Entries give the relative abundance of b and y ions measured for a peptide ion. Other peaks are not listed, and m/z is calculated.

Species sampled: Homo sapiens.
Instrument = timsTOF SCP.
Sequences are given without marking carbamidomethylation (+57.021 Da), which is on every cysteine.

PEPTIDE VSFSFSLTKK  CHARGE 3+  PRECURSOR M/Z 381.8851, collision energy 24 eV
275.208 = 100% = y2 / 376.255 = 63% = y3 / 489.340 = 72% = y4 /
576.372 = 40% = y5 / 723.440 = 56% = y6 / 810.472 = 32% = y7

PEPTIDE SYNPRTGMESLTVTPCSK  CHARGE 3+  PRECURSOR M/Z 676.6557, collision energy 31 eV
251.103 = 31% = b2 / 296.642 = 54% = y5++ / 346.176 = 25% = y6++ /
365.146 = 39% = b3 / 388.688 = 26% = b7++ / 394.175 = 37% = y3 /
396.700 = 51% = y7++ / 491.228 = 81% = y4 / 496.758 = 31% = y9++ /
518.729 = 12% = b9++ / 562.245 = 48% = b10++ / 592.276 = 49% = y5 /
618.299 = 15% = b5 / 618.788 = 43% = b11++ / 655.310 = 32% = y12++ /
669.311 = 37% = b12++ / 691.344 = 52% = y6 / 718.846 = 30% = b13++ /
719.347 = 43% = b6 / 769.369 = 25% = b14++ / 776.369 = 17% = b7 /
792.392 = 100% = y7 / 832.411 = 38% = y15++ / 889.432 = 36% = y16++ /
905.476 = 16% = y8 / 907.409 = 26% = b8 / 941.427 = 21% = b17++ /
992.508 = 24% = y9 / 1036.452 = 23% = b9 / 1123.484 = 17% = b10 /
1236.568 = 9% = b11

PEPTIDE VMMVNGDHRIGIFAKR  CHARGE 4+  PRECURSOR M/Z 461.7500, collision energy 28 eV
231.116 = 44% = b2 / 374.251 = 69% = y3 / 461.225 = 31% = b4 /
480.809 = 59% = y8++ / 521.319 = 25% = y4 / 549.338 = 100% = y9++ /
606.852 = 29% = y10++ / 634.404 = 35% = y5 / 635.362 = 34% = y11++ /
691.425 = 37% = y6 / 692.384 = 61% = y12++ / 741.918 = 52% = y13++ /
804.509 = 19% = y7 / 807.438 = 70% = y14++ / 960.610 = 14% = y8

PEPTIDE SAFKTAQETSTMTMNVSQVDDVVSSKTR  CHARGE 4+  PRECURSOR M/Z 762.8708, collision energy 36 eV
276.167 = 61% = y2 / 367.695 = 39% = b7++ / 404.262 = 28% = y3 /
432.217 = 50% = b8++ / 446.248 = 45% = y8++ / 482.740 = 76% = b9++ /
491.294 = 100% = y4 / 503.762 = 59% = y9++ / 535.287 = 42% = b5 /
553.296 = 36% = y10++ / 578.326 = 53% = y5 / 606.325 = 39% = b6 /
617.325 = 57% = y11++ / 660.841 = 33% = y12++ / 677.394 = 52% = y6 /
692.824 = 35% = b13++ / 710.376 = 35% = y13++ / 734.383 = 35% = b7 /
758.345 = 24% = b14++ / 767.397 = 40% = y14++ / 776.462 = 49% = y7 /
832.917 = 82% = y15++ / 863.426 = 7% = b8 / 883.441 = 54% = y16++ /
891.489 = 6% = y8 / 948.961 = 19% = y17++ / 964.473 = 42% = b9 /
999.485 = 27% = y18++ / 1006.516 = 25% = y9 / 1043.001 = 6% = y19++ /
1051.505 = 55% = b10 / 1093.525 = 45% = y20++ / 1105.585 = 50% = y10 /
1233.643 = 6% = y11